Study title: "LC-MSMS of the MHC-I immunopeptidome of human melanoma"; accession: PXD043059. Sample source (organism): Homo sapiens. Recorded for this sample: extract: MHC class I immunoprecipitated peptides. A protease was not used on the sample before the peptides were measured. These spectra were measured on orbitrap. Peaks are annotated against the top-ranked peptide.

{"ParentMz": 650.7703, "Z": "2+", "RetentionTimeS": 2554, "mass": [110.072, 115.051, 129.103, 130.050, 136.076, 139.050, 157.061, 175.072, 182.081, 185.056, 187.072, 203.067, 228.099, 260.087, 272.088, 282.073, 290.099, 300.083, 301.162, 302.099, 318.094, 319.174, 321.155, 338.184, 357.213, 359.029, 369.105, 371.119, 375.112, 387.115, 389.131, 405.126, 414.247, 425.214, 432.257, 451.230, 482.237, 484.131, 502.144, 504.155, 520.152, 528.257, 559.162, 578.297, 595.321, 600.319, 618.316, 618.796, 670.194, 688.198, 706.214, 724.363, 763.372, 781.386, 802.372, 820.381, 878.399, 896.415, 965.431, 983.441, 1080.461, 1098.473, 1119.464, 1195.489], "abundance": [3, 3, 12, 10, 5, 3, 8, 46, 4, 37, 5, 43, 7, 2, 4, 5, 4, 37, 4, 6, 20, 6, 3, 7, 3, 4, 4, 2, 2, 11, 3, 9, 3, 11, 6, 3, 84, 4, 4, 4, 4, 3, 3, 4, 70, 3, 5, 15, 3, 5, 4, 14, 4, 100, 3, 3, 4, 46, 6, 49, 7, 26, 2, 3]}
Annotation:
- 182.081: y1
- 338.184: y2
- 425.214: y3
- 482.237: y4
- 595.321: y5
- 724.363: y6
- 781.386: y7
- 896.415: y8
- 983.441: y9
- 1098.473: y10
- 203.067: b2
- 318.094: b3
- 405.126: b4
- 520.152: b5
- 706.214: b7
- 1119.464: b11
- 321.155: y2-NH3
- 578.297: y5-NH3
- 763.372: y7-H2O
- 878.399: y8-H2O
- 965.431: y9-H2O
- 1080.461: y10-H2O
- 185.056: b2-H2O
- 300.083: b3-H2O
- 387.115: b4-H2O
- 502.144: b5-H2O
- 559.162: b6-H2O
- 175.072: a2
- 290.099: a3
- 187.072: int. GE
- 260.087: int. SDG
- 301.162: int. GSR
- 302.099: int. DGE
- 375.112: int. DSDG
- 389.131: int. SDGE
- 414.247: int. LGSR
- 136.076: imm. Y
Top candidate: DSDSDGELGSRY
Certainty: near certain
Mods: none; Calculated monoisotopic mass: 1299.5215 Da; Error: +3.5 ppm; Matched intensity: 84%; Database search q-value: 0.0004; From protein: Protein FAM219B (FAM219B, Q5XKK7); Protein positions: 124-135; Organism: Homo sapiens; Observed mass: 1299.526 Da